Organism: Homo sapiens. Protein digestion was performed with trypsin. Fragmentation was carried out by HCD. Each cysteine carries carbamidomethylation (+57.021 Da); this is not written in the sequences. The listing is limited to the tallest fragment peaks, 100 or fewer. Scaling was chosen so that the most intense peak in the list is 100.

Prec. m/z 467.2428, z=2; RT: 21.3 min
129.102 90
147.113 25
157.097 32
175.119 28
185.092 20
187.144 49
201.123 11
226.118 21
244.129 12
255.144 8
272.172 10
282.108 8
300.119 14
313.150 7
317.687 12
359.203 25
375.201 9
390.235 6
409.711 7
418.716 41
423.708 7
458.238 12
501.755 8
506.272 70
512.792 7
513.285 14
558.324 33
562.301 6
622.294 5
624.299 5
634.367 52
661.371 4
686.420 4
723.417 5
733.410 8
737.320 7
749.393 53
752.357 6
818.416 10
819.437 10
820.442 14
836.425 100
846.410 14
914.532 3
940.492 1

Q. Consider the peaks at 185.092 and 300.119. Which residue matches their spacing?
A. Taking the difference yields 115.027, in agreement with aspartate (D), residue mass 115.027.

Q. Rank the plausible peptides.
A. PSDKFSPR, near certain, 99%

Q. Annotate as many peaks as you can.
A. a2 157.097, y1 175.119, b2 185.092, internal DK 244.129, y2-NH3 255.144, y2 272.172, b3-H2O 282.108, b3 300.119, y5++ 317.687, y3 359.203, y6++ 375.201, y7-H2O++ 409.711, y7++ 418.716, prec-H2O++ 458.238, y4 506.272, y5 634.367, y6 749.393, y7-H2O 818.416, y7 836.425

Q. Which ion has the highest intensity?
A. m/z 836.425 is assigned as y7, that is, the last 7 residues (SDKFSPR), charge 1+.